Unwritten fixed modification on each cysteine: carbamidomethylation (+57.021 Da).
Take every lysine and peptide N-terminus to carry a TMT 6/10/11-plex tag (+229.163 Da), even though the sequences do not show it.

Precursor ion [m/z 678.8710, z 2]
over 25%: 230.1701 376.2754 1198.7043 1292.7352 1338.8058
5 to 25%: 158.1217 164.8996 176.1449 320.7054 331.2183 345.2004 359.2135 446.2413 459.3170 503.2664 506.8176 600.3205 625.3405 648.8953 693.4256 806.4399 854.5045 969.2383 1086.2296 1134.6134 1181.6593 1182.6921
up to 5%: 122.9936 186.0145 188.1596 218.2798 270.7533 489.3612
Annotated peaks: 230.1701 = cleaved tag | 331.2183 = a(1)+ | 359.2135 = b(1)+ | 376.2754 = y(1)+ | 446.2413 = b(2)+ | 503.2664 = b(3)+ | 600.3205 = b(4)+ | 693.4256 = y(4)-CH4SO+
Top candidate: ESGPPHM[+15.9949]K
Confidence in the match: 0.98
Modifications: oxidation on M7; Formula: C53[13C]8H99N13[15N]2O17S; Precursor error: +0.1 ppm; Cleavages seen: 5 of 7; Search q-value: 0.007; Stretches of unproven order: P5-M7

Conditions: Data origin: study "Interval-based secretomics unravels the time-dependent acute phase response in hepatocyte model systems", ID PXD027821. The biological material was derived from Homo sapiens. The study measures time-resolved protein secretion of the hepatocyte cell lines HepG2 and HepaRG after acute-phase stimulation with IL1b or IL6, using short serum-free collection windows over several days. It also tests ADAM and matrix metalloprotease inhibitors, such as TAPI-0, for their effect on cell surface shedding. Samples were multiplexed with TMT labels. Recorded for this sample: material: secretome (cell culture supernatant). The proteins had been digested by trypsin. What were the spectra measured on? Q Exactive.